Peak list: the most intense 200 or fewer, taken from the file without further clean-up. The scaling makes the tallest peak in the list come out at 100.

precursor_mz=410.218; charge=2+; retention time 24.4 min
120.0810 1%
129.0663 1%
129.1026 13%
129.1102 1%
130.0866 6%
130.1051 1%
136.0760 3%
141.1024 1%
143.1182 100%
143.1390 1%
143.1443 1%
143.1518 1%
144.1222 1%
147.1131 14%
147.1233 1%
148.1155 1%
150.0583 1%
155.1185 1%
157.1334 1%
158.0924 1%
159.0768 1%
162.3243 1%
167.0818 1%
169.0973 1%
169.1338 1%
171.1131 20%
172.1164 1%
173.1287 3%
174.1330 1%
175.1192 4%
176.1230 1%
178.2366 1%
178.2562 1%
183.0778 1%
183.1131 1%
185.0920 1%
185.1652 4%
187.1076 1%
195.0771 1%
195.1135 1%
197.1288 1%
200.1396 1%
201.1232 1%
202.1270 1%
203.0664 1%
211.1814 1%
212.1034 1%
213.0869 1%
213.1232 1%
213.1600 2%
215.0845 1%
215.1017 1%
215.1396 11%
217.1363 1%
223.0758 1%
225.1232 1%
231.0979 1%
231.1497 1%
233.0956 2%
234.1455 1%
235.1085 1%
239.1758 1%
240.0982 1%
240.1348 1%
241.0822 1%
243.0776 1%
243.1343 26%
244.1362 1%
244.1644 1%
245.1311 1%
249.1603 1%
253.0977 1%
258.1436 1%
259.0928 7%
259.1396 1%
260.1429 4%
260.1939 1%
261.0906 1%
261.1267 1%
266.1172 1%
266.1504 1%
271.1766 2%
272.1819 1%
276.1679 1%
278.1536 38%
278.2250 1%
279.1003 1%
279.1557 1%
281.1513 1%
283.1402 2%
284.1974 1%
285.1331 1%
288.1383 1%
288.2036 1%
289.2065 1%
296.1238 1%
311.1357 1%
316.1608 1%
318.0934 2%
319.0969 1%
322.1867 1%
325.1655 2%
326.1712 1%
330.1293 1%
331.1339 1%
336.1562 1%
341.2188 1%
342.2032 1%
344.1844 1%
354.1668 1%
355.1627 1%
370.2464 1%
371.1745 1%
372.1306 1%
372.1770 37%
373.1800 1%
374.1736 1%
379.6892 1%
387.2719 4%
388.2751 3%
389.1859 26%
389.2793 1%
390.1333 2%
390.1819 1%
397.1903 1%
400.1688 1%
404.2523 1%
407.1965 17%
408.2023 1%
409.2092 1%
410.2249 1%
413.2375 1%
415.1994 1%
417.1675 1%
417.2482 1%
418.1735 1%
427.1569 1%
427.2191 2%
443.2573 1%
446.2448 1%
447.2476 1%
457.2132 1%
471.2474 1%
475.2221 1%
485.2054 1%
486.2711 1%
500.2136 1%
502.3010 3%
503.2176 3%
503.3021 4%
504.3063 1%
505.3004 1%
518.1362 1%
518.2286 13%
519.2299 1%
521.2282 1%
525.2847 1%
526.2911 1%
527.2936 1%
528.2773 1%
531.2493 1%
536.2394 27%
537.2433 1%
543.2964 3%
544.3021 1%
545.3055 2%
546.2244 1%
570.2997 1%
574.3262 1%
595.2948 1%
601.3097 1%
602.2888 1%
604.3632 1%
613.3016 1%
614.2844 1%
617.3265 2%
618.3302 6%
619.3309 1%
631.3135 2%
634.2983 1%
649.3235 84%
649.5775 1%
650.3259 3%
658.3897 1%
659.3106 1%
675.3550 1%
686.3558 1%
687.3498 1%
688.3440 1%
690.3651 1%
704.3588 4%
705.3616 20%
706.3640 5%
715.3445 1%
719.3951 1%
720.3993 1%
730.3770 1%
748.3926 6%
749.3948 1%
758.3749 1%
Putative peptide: AVLEEMK - high
Mods: none
Matched intensity: 78%
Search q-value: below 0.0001
Measured neutral mass: 818.421 Da
Stretches of unproven order: none
Ions assigned:
* 129.1026 = y1-H2O
* 130.0866 = y1-NH3
* 130.1051 = y1-H2O iso1
* 143.1182 = a2
* 147.1131 = y1
* 148.1155 = y1 iso1
* 171.1131 = b2
* 172.1164 = b2 iso1
* 185.1652 = int. VL-CO
* 213.1600 = int. VL
* 215.1396 = int. LE-CO
* 225.1232 = int. LE-H2O
* 231.0979 = int. EE-CO
* 233.0956 = int. EM-CO
* 241.0822 = int. EE-H2O
* 243.1343 = int. LE
* 244.1362 = int. LE iso1
* 259.0928 = int. EE
* 260.1429 = y2-H2O
* 261.0906 = int. EM
* 261.1267 = y2-NH3
* 278.1536 = y2
* 279.1557 = y2 iso1
* 284.1974 = b3
* 316.1608 = y5-H2O^2+
* 325.1655 = y5^2+
* 342.2032 = int. VLE
* 354.1668 = int. LEE-H2O
* 372.1770 = int. LEE
* 373.1800 = int. LEE iso1
* 389.1859 = y3-H2O
* 390.1333 = int. EEM
* 407.1965 = y3
* 408.2023 = y3 iso1
* 413.2375 = b4
* 471.2474 = int. VLEE
* 503.2176 = int. LEEM
* 518.2286 = y4-H2O
* 519.2299 = y4-H2O iso1
* 536.2394 = y4
* 537.2433 = y4 iso1
* 631.3135 = y5-H2O
* 649.3235 = y5
* 650.3259 = y5 iso1
* 730.3770 = y6-H2O
* 748.3926 = y6
* 749.3948 = y6 iso1
Another precursor seems to contribute: ISDDVIR, charge 2, m/z 409.22; its peaks: y1 175.1192, b2 201.1232, y2 288.2036, y3 387.2719, y4 502.3010, y5 617.3265, y6 704.3588

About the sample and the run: Organism: Moorella thermoacetica ATCC 39073. Sample conditions: strain: ATCC 39073. Protease for the digest: trypsin. Tandem mass spectra were obtained on Orbitrap Fusion Lumos by means of HCD fragmentation.